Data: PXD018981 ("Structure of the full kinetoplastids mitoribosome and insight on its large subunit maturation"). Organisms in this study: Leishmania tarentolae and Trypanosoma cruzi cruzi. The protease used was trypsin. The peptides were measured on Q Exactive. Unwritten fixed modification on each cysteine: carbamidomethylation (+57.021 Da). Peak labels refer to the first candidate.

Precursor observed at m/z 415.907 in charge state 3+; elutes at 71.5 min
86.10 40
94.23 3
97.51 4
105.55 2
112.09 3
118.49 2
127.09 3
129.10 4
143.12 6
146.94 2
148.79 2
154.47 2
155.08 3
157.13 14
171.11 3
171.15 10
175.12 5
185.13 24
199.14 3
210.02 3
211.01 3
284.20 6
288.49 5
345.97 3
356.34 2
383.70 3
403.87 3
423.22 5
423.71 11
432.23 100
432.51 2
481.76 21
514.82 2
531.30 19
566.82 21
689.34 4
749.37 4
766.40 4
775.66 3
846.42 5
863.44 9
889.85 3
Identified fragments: 175.12 -> y1 +R; 766.40 -> y7; 383.70 -> y7^2; 863.44 -> y8 +P; 432.23 -> y8^2; 481.76 -> y9^2 +V; 531.30 -> y10^2 +V; 566.82 -> y11^2 +A; 185.13 -> b2 +LA; 284.20 -> b3 +V; 749.37 -> y7-NH3; 846.42 -> y8-NH3; 423.22 -> y8-H2O^2; 423.71 -> y8-NH3^2; 157.13 -> a2; 127.09 -> internal PG-CO; 143.12 -> internal AV-CO; 155.08 -> internal PG; 171.11 -> internal AV; 171.15 -> internal VV-CO; 199.14 -> internal VV; 86.10 -> imm(L/I); 112.09 -> imm(R-NH3)
Proposed peptide: LAVVPGSSFGRR - 99%
PTMs: none
Chemical formula: C55H92N18O15
Theoretical neutral mass: 1244.6990 Da
Explained intensity: 85%
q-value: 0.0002
Residues the ladder does not order: G6-R11